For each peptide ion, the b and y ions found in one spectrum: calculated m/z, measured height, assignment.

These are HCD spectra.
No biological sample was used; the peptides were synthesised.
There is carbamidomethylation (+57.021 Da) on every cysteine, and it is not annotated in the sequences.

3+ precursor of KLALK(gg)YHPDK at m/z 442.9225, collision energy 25
147.113	140	y1
242.186	50	b2
262.140	60	y2
330.161	20	y5^2+
359.193	569	y3
426.307	30	b4
451.230	110	y6^2+
484.787	160	b7^2+
496.251	120	y4
507.772	230	y7^2+
543.291	839	y8^2+
590.827	250	b9^2+
599.833	999	y9^2+
659.315	190	y5
668.445	30	b5
831.509	40	b6
901.453	150	y6
1014.537	70	y7
1085.574	30	y8

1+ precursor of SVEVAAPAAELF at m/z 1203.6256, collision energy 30
187.108	120	b2
279.170	110	y2
316.150	300	b3
415.219	210	b4
486.256	380	b5
557.293	230	b6
647.340	999	y6
718.377	250	y7
925.463	90	b10

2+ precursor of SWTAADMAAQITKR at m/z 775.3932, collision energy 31
175.119	749	y1
274.119	999	b2
303.214	90	y2
375.166	400	b3
404.262	220	y3
446.203	110	b4
459.763	90	y8^2+
517.346	150	y4
552.795	160	y10^2+
588.314	280	y11^2+
632.267	110	b6
638.838	699	y12^2+
645.404	220	y5
716.441	589	y6
731.877	80	y13^2+
763.308	40	b7
787.478	659	y7
834.345	30	b8
918.519	619	y8
1033.546	819	y9
1104.583	789	y10
1175.620	619	y11
1276.668	689	y12

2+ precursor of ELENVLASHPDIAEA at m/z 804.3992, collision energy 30
219.098	120	y2
243.134	457	b2
290.135	72	y3
372.177	313	b3
486.219	229	b4
585.288	361	b5
615.298	638	y6
752.357	193	y7
769.409	96	b7
839.389	313	y8
910.427	590	y9
1023.511	999	y10
1122.579	205	y11
1236.622	265	y12
1318.664	84	b12
1365.664	229	y13
1389.701	156	b13

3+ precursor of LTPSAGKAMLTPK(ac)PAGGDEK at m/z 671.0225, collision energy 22
215.139	238	b2
276.155	24	y2
337.161	48	y7^2+
429.231	167	b9^2+
470.740	666	y9^2+
521.264	119	y10^2+
527.282	48	b6
536.297	71	b11^2+
669.876	48	b13^2+
673.315	214	y7
771.403	71	y15^2+
806.922	24	y16^2+
850.438	48	y17^2+
857.455	167	b9
898.964	999	y18^2+
940.473	309	y9
970.539	48	b10
1071.587	143	b11

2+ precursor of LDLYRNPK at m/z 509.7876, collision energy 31
147.113	579	y1
229.118	430	b2
244.166	539	y2
342.202	80	b3
358.208	60	y3
388.208	40	b6^2+
395.732	999	y6^2+
436.735	30	b7^2+
453.246	470	y7^2+
514.310	150	y4
661.367	110	b5
677.373	350	y5
775.410	290	b6
790.457	300	y6
905.484	320	y7

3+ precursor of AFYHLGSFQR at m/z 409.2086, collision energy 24
175.119	50	y1
219.113	110	b2
225.627	20	y3^2+
303.178	80	y2
422.725	819	y7^2+
450.246	80	y3
504.257	999	y8^2+
519.235	20	b4
537.278	100	y4
577.791	619	y9^2+
594.299	709	y5
707.383	819	y6
776.373	10	b7
844.442	100	y7

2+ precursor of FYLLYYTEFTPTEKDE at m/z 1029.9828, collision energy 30
311.139	999	b2
391.182	140	y3
424.223	649	b3
520.225	60	y4
537.307	90	b4
621.273	30	y5
718.325	669	y6
819.373	200	y7
966.441	80	y8
1095.484	70	y9
1196.532	160	y10
1359.595	180	y11
1522.658	190	y12
1635.742	50	y13